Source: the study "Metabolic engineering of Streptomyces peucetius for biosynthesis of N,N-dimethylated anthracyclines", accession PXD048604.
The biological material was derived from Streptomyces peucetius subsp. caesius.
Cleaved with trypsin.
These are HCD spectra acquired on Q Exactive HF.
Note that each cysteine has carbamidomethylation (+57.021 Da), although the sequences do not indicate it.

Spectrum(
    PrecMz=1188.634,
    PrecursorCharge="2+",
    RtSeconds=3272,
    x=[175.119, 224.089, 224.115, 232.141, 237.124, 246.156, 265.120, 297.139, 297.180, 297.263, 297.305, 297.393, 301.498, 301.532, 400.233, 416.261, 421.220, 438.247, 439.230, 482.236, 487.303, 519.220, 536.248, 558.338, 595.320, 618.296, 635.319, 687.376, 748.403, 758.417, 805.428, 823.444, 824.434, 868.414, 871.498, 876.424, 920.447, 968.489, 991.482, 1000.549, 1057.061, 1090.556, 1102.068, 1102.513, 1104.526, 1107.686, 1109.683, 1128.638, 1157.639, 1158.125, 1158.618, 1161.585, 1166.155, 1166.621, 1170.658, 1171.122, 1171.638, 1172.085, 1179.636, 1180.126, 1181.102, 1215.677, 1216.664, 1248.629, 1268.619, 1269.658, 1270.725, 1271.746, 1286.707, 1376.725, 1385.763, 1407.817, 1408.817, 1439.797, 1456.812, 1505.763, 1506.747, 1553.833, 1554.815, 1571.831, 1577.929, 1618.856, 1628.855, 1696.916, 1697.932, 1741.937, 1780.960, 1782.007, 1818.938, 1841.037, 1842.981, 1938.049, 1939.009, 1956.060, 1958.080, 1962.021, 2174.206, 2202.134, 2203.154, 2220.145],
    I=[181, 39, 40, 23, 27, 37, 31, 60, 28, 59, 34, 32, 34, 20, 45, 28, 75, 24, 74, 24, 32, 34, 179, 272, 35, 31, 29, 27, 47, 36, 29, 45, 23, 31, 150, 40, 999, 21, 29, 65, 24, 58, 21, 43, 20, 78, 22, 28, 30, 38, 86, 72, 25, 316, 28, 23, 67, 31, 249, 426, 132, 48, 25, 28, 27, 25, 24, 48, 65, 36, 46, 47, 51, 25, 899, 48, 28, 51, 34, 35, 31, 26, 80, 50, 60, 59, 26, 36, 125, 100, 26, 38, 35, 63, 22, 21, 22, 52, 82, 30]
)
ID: TYRDVLGDAVASKELAEAAGLAR (99%)
Modified residues: none
Molecular formula: C102H170N30O35
Monoisotopic mass: 2375.2445 Da
Bonds covered: 20 of 22
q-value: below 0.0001
From protein: SalK (OGH68_14355, A0ABY6I6C0)
Order not shown by the fragments: T1-Y2, G20-L21
Assigned peaks:
- y1, 175.119
- a2, 237.124
- y2, 246.156
- b2, 265.120
- y4, 416.261
- b3, 421.220
- y5, 487.303
- b4-NH3, 519.220
- b4, 536.248
- y6, 558.338
- b5-NH3, 618.296
- b5, 635.319
- y7, 687.376
- b6, 748.403
- y8, 758.417
- b7, 805.428
- y9, 871.498
- b8, 920.447
- b9, 991.482
- y10, 1000.549
- b21-H2O++, 1057.061
- b10, 1090.556
- y11, 1128.638
- b11, 1161.585
- parent-H2O++, 1179.636
- parent-NH3++, 1180.126
- y12, 1215.677
- b12, 1248.629
- y13-NH3, 1269.658
- y13, 1286.707
- b13, 1376.725
- y14, 1385.763
- y15-NH3, 1439.797
- y15, 1456.812
- b14, 1505.763
- y16-H2O, 1553.833
- y16-NH3, 1554.815
- y16, 1571.831
- b15, 1618.856
- y17, 1628.855
- y18, 1741.937
- b17, 1818.938
- y19, 1841.037
- y20-H2O, 1938.049
- y20-NH3, 1939.009
- y20, 1956.060
- b22, 2202.134
- b22 isotope, 2203.154